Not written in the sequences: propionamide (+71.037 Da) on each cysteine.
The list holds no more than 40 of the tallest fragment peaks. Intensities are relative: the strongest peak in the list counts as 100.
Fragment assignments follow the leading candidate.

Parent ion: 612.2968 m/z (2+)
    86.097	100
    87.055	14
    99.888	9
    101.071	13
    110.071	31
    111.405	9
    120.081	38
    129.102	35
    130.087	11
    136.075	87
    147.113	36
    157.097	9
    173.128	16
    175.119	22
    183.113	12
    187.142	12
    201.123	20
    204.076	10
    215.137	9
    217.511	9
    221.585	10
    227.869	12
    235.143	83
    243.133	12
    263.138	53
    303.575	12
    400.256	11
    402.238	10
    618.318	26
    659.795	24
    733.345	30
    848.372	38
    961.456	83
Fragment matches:
m/z 175.119: y1 +R
m/z 618.318: y6
m/z 733.345: y7 +D
m/z 848.372: y8 +D
m/z 961.456: y9 +L
m/z 263.138: b2 +YV
m/z 235.143: a2
m/z 86.097: immonium L/I
m/z 136.075: immonium Y
Candidate: YVLDDSEGLGR
Est. probability: 0.99
Monoisotopic mass: 1222.5830 Da
Share of listed intensity explained: 58%
Bond coverage: 5 of 10
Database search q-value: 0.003
Protein match: Galactocerebrosidase (GALC, A0AAA9SDL9)
Protein positions: 48-58
Protein's organism: Bos taurus
Measured neutral mass: 1222.579 Da
Peptide ends: one end was not made by the enzyme

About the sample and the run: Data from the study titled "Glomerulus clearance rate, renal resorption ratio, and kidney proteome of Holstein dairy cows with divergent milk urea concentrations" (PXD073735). The sample was prepared from Bos taurus. Sample details: strain: German Holstein; material: kidney cortex and medulla; medium: total mixed ration, 15% crude protein. The proteins were cleaved with trypsin. The data come from Q Exactive HF.